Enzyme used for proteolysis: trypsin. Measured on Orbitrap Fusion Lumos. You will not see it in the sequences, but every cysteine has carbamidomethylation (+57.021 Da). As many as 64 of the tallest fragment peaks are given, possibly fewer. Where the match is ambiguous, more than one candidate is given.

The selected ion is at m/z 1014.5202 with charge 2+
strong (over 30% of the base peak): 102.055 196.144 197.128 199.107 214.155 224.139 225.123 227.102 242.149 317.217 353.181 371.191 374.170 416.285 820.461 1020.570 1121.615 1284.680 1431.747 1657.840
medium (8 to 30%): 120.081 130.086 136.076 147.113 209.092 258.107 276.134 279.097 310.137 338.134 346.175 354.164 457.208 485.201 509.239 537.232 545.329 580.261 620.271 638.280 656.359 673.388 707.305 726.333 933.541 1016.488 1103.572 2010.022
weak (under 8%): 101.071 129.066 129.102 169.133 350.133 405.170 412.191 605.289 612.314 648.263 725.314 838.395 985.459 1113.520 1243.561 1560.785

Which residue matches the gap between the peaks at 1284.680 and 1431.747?
The peaks are 147.067 apart, matching phenylalanine (F) with residue mass 147.068.

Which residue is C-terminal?
Lysine, K.

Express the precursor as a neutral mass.
Computed: 2027.026 Da. Method: (m/z − 1.00728) × 2.

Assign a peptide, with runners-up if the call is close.
QLEPEFYTSLFQEVGLK
Est. probability: 99%
Other candidates: none in contention

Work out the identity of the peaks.
a1 = 101.071; imm(E) = 102.055; imm(F) = 120.081; y1-H2O = 129.102; y1-NH3 = 130.086; imm(Y) = 136.076; y1 = 147.113; int(EP-CO) = 199.107; int(EP-H2O) = 209.092; a2 = 214.155; b2-H2O = 224.139; b2-NH3 = 225.123; int(EP) = 227.102; b2 = 242.149; int(QE) = 258.107; int(FQ) = 276.134; y3 = 317.217; b3-H2O = 353.181; b3-NH3 = 354.164; b3 = 371.191; int(PEF) = 374.170; y4 = 416.285; int(PEFY) = 537.232; y5 = 545.329; b5-NH3 = 580.261; int(PEFYT) = 638.280; y6-NH3 = 656.359; y6 = 673.388; int(PEFYTS) = 725.314; y7 = 820.461; y8 = 933.541; y9 = 1020.570; y10 = 1121.615; y11 = 1284.680; y12 = 1431.747; y13 = 1560.785; y14 = 1657.840